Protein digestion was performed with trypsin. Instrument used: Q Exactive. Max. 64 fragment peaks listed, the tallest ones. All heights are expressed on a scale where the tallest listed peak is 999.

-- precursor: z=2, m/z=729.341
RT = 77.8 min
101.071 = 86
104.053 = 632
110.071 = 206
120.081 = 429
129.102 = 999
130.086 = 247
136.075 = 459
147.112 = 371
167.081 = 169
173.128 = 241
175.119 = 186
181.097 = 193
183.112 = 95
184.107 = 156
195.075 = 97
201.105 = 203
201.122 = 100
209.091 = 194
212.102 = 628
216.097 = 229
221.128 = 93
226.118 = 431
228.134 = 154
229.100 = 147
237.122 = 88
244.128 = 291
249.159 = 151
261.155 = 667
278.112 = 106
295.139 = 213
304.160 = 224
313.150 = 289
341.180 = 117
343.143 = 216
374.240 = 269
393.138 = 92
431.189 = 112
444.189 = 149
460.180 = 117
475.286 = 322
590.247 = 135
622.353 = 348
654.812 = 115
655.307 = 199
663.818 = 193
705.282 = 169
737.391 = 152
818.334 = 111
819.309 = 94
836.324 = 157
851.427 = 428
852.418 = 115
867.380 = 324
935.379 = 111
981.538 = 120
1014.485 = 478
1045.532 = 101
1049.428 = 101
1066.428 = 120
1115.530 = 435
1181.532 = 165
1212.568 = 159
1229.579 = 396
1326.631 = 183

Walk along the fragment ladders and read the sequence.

Taking the precursor at m/z 729.341 with its charge of 2+, we get a neutral mass of 1456.667 Da.

The y ions, taken from the C-terminus, build up from water plus a proton (19.018):
y1 147.112: +128.094 = K
y2 261.155: +114.043 = N
y3 374.240: +113.085 = L/I
y4 475.286: +101.046 = T
y5 622.353: +147.067 = F
y7 851.427: +229.074 = tentatively D + N, order unknown
y8 1014.485: +163.058 = Y
y9 1115.530: +101.045 = T
y10 1229.579: +114.049 = N
y11 1326.631: +97.052 = P
Last y ion to MH+: 131.04 = M

b series read N-terminus first; origin at a proton (1.007):
b2 229.100: +228.093 = tentatively D + L/I, or E + V, or M + P, or N + N, order unknown
b3 343.143: +114.043 = N
b4 444.189: +101.046 = T
b(n) 836.324: +392.135 = an open gap

Sequence with mass gaps: MPNTY[gap 229.074]FTLNK. L stands for leucine or isoleucine, which have the same mass.

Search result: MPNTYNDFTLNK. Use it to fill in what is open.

ND weighs 229.070, for the gap of 229.074.
Whole peptide: calculated 1456.666 Da, measured 1456.667.

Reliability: 99%
Annotation: 147.112 y1, 261.155 y2, 374.240 y3, 475.286 y4, 622.353 y5, 851.427 y7, 1014.485 y8, 1115.530 y9, 1229.579 y10, 1326.631 y11, 663.818 y11++, 229.100 b2, 343.143 b3, 444.189 b4, 836.324 b7, 129.102 y1-H2O, 130.086 y1-NH3, 244.128 y2-NH3, 654.812 y11-H2O++, 655.307 y11-NH3++, 1066.428 b9-H2O, 201.105 a2, 184.107 int PN-CO, 212.102 int PN, 216.097 int NT, 228.134 int LN, 278.112 int YN, 295.139 int PNT-H2O, 313.150 int PNT, 393.138 int YND, 705.282 int PNTYND, 104.053 imm. M, 120.081 imm. F, 136.075 imm. Y